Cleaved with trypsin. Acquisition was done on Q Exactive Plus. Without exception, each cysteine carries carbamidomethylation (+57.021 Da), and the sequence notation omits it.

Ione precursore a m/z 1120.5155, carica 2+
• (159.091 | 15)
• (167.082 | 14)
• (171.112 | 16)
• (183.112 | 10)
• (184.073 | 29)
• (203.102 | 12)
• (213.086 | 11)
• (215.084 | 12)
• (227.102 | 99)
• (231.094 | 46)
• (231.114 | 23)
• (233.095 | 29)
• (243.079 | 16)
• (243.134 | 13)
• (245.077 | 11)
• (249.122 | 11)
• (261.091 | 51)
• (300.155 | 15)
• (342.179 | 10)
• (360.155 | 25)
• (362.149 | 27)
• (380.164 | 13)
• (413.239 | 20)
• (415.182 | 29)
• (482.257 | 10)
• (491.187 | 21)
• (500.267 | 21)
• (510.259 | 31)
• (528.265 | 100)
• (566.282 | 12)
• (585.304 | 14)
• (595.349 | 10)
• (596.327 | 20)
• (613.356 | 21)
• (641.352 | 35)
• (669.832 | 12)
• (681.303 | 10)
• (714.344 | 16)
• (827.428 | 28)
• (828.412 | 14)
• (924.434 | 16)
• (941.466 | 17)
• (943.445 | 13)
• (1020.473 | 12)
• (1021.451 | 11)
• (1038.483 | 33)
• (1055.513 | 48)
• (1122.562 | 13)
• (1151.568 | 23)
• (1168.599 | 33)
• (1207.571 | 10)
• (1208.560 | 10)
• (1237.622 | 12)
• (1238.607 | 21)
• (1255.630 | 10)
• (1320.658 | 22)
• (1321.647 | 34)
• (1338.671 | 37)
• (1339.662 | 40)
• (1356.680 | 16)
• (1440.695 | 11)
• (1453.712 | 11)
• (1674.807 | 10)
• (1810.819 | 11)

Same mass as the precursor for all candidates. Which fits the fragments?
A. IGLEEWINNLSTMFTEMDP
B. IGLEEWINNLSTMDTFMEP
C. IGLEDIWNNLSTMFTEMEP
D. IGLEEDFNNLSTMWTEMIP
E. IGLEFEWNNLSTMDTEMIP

Answer C: IGLEDIWNNLSTMFTEMEP.

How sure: 0.99
Peak annotations: {"171.112": "b2", "413.239": "b4", "528.265": "b5", "641.352": "b6", "827.428": "b7", "941.466": "b8", "1055.513": "b9", "1168.599": "b10", "1255.630": "b11", "1356.680": "b12", "227.102": "y2-18", "510.259": "b5-18", "1038.483": "b9-17", "1151.568": "b10-17", "1237.622": "b11-18", "1238.607": "b11-17", "1338.671": "b12-18", "1339.662": "b12-17", "500.267": "a5", "613.356": "a6", "215.084": "int TM-18", "231.114": "int FT-18", "233.095": "int TM", "243.079": "int EM-18", "243.134": "int LE", "245.077": "int ED", "249.122": "int FT", "261.091": "int EM", "300.155": "int GLE", "342.179": "int NNL", "380.164": "int TMF", "415.182": "int GLED", "159.091": "imm. W"}